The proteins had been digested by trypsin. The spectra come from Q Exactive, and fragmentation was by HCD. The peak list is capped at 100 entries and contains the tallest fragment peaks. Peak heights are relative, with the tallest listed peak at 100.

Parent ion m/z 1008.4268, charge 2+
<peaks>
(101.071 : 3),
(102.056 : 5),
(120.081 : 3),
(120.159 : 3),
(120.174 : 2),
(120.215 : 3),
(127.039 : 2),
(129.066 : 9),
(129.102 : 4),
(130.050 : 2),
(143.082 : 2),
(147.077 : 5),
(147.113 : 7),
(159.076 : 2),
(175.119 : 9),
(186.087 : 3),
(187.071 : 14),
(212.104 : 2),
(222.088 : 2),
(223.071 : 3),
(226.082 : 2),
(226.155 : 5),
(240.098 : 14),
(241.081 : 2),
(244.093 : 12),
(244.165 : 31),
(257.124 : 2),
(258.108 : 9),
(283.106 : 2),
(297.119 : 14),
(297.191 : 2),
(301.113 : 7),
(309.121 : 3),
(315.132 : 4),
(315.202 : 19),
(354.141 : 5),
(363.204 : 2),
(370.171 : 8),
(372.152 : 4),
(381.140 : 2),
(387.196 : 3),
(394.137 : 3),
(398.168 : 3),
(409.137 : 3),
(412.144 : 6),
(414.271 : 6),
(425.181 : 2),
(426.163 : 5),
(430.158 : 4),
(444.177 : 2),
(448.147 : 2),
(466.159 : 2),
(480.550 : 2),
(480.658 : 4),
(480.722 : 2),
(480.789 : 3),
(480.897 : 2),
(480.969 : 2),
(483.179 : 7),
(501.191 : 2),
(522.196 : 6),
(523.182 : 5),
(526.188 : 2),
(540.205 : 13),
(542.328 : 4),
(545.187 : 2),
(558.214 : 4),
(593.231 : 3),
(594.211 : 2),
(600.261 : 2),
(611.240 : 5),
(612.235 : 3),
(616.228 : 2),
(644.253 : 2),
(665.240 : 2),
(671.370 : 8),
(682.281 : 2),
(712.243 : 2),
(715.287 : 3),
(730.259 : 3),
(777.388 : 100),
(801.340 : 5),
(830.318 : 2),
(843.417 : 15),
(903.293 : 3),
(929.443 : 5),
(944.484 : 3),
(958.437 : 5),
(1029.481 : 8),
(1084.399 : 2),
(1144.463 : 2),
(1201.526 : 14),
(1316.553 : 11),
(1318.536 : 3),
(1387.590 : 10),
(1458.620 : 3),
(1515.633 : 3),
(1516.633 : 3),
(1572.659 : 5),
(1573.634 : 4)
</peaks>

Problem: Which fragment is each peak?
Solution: imm Q at 101.071, a1 at 102.056, internal-GA at 129.066, y1-H2O at 129.102, internal-AA at 143.082, y1 at 147.113, internal-GE-CO at 159.076, internal-QG at 186.087, internal-GE at 187.071, internal-GEG-H2O at 226.082, y2-H2O at 226.155, b2-H2O at 240.098, b2-NH3 at 241.081, internal-GEG at 244.093, y2 at 244.165, internal-GGAA at 257.124, b2 at 258.108, b3-H2O at 297.119, y3-H2O at 297.191, internal-GEGG at 301.113, b3 at 315.132, y3 at 315.202, internal-QGEG at 372.152, y4 at 414.271, b4-H2O at 426.163, internal-GDEQ at 430.158, b4 at 444.177, b5-H2O at 483.179, b5 at 501.191, b6-H2O at 540.205, y5 at 542.328, b6 at 558.214, b7-H2O at 611.240, y6 at 671.370, b8-H2O at 682.281, y8 at 843.417, y9 at 958.437, y10 at 1029.481, y12 at 1201.526, y13 at 1316.553, y14 at 1387.590, y15 at 1458.620, y16 at 1515.633, y16 iso1 at 1516.633, y17 at 1572.659

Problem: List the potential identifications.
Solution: EQGEGGAAN[Deamidated]GDADGDEQVAPK (confidence 99%)

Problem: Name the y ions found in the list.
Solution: y1, y2, y3, y4, y5, y6, y8, y9, y10, y12, y13, y14, y15, y16 and y17.

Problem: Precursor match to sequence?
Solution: Since the calculated m/z is 1008.4249, the error works out to +1.9 ppm.

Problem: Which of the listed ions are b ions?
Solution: b2, b3, b4, b5 and b6.